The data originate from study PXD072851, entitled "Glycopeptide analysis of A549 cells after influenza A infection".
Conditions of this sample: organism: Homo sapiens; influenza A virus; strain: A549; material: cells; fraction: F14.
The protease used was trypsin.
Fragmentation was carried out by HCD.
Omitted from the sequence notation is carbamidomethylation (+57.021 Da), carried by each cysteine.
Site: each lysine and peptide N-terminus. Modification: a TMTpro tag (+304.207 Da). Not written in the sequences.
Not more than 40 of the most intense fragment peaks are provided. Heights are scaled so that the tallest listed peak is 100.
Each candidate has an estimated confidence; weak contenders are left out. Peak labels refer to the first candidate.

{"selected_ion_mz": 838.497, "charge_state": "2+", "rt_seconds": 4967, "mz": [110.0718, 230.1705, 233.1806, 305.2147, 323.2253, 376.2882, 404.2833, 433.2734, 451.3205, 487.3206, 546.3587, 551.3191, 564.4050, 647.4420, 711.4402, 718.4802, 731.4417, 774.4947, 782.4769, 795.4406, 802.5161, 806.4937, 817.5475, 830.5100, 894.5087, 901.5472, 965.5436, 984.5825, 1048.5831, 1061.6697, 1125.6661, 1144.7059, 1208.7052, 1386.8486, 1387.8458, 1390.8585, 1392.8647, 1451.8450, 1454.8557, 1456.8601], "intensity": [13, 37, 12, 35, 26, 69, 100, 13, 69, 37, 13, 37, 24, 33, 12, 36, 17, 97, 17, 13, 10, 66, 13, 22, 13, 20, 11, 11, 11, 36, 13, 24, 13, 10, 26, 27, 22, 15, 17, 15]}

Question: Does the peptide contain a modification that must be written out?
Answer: Yes, the peptide is modified: oxidation on M2 and oxidation on M7.

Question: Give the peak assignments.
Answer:
  451.32 y1 +K
  564.41 y2 +I
  711.44 y3 +M[Oxidation]
  782.48 y4 +A
  1125.67 y7 +PFV
  404.28 b1 +V
  551.32 b2 +M[Oxidation]
  795.44 b4 +PF
  894.51 b5 +V
  965.54 b6 +A
  647.44 y3-CH4SO
  718.48 y4-CH4SO
  817.55 y5-CH4SO
  1061.67 y7-CH4SO
  1208.71 y8-CH4SO
  487.32 b2-CH4SO
  731.44 b4-CH4SO
  830.51 b5-CH4SO
  901.55 b6-CH4SO
  1048.58 b7-CH4SO
  376.29 a1
  806.49 precursor-CH4SO²⁺
  305.21 whole tag

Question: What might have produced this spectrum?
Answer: VM[Oxidation]PFVAM[Oxidation]IK (almost certain)

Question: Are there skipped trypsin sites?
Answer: None.

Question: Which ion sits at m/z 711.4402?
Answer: The peak at m/z 711.4402 is the ion y3, which here means the last 3 residues (MIK), charge 1+.